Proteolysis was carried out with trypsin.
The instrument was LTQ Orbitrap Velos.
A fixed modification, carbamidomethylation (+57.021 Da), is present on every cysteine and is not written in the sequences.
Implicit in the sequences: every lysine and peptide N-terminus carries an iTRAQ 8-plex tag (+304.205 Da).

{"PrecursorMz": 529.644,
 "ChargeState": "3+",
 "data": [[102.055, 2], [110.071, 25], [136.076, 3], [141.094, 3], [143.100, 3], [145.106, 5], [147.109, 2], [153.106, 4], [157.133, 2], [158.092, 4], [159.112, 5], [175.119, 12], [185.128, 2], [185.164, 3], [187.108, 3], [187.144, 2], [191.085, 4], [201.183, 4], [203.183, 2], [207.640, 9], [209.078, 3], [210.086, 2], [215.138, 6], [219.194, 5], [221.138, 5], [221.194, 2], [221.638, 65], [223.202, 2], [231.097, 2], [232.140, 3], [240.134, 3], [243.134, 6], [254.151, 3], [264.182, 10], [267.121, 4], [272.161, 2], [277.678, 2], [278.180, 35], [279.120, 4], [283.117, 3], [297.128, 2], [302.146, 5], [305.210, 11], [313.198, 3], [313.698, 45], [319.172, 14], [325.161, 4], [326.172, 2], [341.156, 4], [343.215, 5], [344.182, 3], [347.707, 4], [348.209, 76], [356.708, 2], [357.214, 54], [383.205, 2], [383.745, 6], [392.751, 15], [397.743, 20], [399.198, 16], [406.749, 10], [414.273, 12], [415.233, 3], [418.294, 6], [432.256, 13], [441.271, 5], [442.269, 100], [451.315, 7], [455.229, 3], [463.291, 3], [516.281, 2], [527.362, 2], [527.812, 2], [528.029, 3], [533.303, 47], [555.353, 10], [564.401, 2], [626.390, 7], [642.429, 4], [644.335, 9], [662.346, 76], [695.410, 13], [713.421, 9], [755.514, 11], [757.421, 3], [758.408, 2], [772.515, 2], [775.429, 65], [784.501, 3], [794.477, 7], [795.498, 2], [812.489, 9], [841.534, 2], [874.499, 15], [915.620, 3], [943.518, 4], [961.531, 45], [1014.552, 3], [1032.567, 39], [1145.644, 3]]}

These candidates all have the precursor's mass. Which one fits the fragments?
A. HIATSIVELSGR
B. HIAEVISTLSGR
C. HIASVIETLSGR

HIASVIETLSGR (C). Count of matched b and y ions: 13 for A, 15 for B and 23 for C.

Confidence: high
Ions assigned: b1 442.269; y6 662.346; b4-H2O++ 348.209; b1++ 221.638; y7 775.429; b4++ 357.214; y5 533.303; y9 961.531; b3++ 313.698; y10 1032.567; b2++ 278.180; Imm-H 110.071; b5-H2O++ 397.743; y8 874.499; y3 319.172; y4 432.256; b4-H2O 695.410; a1 414.273; y1 175.119; intact tag 305.210; b2 555.353; b5++ 406.749; b4 713.421; y6-H2O 644.335; b5 812.489; b5-H2O 794.477; b3 626.390; internal IE 243.134; internal TL 215.138; y3-NH3 302.146; internal SV-CO 159.112; y1-NH3 158.092; y9-H2O 943.518; internal IAS-H2O 254.151; b6++ 463.291; internal IET 344.182; internal SV 187.108; a5 784.501; y11 1145.644; y2 232.140; y7-H2O 757.421; y10-H2O 1014.552; y4-NH3 415.233; internal IAS 272.161; internal IET-H2O 326.172; internal IA-CO 157.133; y5-NH3 516.281; internal ET 231.097; internal IA 185.128; b7++ 527.812; Imm-E 102.055; a2 527.362; y7-NH3 758.408; internal TL-CO 187.144